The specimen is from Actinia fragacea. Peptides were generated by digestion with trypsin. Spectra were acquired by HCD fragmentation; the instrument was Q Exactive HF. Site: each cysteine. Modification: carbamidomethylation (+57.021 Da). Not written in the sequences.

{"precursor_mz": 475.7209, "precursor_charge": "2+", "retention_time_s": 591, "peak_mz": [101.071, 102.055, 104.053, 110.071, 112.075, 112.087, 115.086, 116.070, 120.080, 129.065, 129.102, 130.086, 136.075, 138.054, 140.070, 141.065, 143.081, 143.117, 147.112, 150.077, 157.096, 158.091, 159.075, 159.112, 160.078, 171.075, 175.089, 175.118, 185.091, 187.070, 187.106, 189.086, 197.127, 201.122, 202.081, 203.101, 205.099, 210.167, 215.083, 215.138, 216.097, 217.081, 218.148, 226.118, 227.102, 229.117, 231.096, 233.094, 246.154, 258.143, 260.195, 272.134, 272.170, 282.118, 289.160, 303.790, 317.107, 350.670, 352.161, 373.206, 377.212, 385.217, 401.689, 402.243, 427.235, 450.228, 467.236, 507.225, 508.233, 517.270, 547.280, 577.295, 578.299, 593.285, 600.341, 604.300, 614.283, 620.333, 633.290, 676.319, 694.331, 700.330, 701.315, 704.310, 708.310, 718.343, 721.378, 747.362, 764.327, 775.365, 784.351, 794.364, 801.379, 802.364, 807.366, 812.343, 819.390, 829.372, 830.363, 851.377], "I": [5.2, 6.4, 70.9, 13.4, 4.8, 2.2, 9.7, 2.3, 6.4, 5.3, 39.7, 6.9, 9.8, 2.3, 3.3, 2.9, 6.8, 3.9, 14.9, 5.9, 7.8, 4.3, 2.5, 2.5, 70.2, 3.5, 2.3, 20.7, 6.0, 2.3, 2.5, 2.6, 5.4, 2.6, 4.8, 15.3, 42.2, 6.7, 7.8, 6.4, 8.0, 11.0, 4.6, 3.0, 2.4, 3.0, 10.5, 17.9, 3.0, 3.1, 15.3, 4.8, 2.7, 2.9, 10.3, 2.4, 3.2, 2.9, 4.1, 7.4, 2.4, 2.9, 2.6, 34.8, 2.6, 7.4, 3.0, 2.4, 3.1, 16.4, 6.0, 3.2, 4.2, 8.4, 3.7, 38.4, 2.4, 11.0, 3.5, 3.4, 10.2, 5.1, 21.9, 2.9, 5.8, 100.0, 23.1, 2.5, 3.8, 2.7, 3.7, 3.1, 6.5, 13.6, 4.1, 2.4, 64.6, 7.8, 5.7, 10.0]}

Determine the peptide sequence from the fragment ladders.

The precursor ion at m/z 475.7209 carries charge 2+, so its neutral mass is 949.427 Da.

y series (read from the C-terminus; start 19.018, water plus a proton):
y1 175.118: +156.100 = R
y2 289.160: +114.042 = N
y3 402.243: +113.083 = L/I
y4 517.270: +115.027 = D
y5 604.300: +87.030 = S
y6 718.343: +114.043 = N
y7 819.390: +101.047 = T
Last y -> MH+ (whole peptide): 131.04 = M

The spectrum matches MTNSDLNR, whose calculated mass is 949.429 Da. The masses do not tell L from I, so that choice is not read from the ladders.

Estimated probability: 99%
Marked peaks: imm(M) (104.053); imm(R-NH3) (112.087); y1-NH3+ (158.091); y1+ (175.118); internal DL-CO (201.122); internal NS (202.081); a2+ (205.099); b2-H2O+ (215.083); internal TN (216.097); internal DL (229.117); b2+ (233.094); y2-NH3+ (272.134); y2+ (289.160); internal NSD (317.107); y6-H2O++ (350.670); y3-NH3+ (385.217); y7-NH3++ (401.689); y3+ (402.243); y4+ (517.270); y5+ (604.300); y6-H2O+ (700.330); y6-NH3+ (701.315); y6+ (718.343); y7-H2O+ (801.379); y7-NH3+ (802.364); y7+ (819.390)